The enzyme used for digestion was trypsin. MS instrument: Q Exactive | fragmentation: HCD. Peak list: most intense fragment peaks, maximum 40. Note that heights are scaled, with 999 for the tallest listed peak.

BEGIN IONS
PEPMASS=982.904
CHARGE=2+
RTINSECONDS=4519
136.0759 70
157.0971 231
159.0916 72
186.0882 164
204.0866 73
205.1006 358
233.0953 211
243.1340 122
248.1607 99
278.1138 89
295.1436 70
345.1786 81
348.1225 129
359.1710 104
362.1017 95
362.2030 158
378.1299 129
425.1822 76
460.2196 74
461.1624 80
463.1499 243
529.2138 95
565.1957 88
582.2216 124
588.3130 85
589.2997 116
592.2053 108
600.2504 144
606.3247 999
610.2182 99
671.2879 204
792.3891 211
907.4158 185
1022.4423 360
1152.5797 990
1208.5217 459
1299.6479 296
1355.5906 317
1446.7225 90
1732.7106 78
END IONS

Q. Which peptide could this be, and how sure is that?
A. TMDDFFWDDGEPFNTK
Confidence in the match: 99%

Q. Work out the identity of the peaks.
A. 159.09 imm W | 205.10 a2 | 233.10 b2 | 248.16 y2 | 295.14 FF internal | 345.18 y3-NH3 | 348.12 b3 | 359.17 PFN internal | 362.10 MDD internal | 362.20 y3 | 378.13 DDF internal | 460.22 PFNT internal | 463.15 b4 | 582.22 a5 | 588.31 y5-H2O | 589.30 y5-NH3 | 592.21 b5-H2O | 606.32 y5 | 610.22 b5 | 792.39 y7 | 907.42 y8 | 1022.44 y9 | 1208.52 y10 | 1355.59 y11 | 1732.71 y14

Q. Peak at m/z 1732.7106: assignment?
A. m/z 1732.7106 is y14: the last 14 residues (DDFFWDDGEPFNTK), charge 1+.